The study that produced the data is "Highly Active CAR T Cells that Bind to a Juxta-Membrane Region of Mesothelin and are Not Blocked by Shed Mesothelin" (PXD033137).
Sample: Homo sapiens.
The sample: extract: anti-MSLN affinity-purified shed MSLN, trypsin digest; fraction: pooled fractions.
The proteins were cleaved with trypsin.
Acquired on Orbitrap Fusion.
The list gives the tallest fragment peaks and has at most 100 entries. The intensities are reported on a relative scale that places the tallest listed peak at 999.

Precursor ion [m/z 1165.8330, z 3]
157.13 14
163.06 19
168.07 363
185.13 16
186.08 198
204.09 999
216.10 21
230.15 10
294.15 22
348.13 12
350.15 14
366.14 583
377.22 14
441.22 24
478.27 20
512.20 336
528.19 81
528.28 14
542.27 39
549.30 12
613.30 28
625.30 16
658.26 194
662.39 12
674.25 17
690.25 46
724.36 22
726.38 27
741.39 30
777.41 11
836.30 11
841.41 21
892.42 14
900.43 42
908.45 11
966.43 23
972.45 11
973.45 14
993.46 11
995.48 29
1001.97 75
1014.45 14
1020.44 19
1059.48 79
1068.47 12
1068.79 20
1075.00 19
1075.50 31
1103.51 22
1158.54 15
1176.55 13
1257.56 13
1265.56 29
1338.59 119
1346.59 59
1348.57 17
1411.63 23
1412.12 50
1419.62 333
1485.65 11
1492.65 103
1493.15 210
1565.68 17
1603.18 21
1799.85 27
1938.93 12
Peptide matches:
1. ALSQQNVSMDLATFM(ox)K plus an N-glycan near 1696 Da; its composition is open (90%)
What each peak is: 157.13 [a2+]; 168.07 [ox HexNAc-2H2O]; 185.13 [b2+]; 186.08 [ox HexNAc-H2O]; 204.09 [ox HexNAc]; 216.10 [int(SQ)]; 230.15 [y2-CH4SO+]; 294.15 [y2+]; 366.14 [ox HexHexNAc]; 377.22 [y3-CH4SO+]; 441.22 [y3+]; 478.27 [y4-CH4SO+]; 512.20 [ox HexHexNAcFuc]; 528.19 [ox Hex2HexNAc]; 528.28 [b5+]; 542.27 [y4+]; 549.30 [y5-CH4SO+]; 613.30 [y5+]; 625.30 [b6-NH3+]; 724.36 [b7-NH3+]; 726.38 [y6+]; 741.39 [b7+]; 777.41 [y7-CH4SO+]; 841.41 [y7+]; 900.43 [Y0++]; 972.45 [y8+]; 995.48 [y9-CH4SO+]; 1001.97 [Y1++]; 1059.48 [y9+]; 1075.00 [Y1+Fuc++]; 1075.50 [Y1+Fuc++ M+1]; 1103.51 [Y2++]; 1176.55 [Y2+Fuc++]; 1265.56 [Y4++]; 1346.59 [Y5++]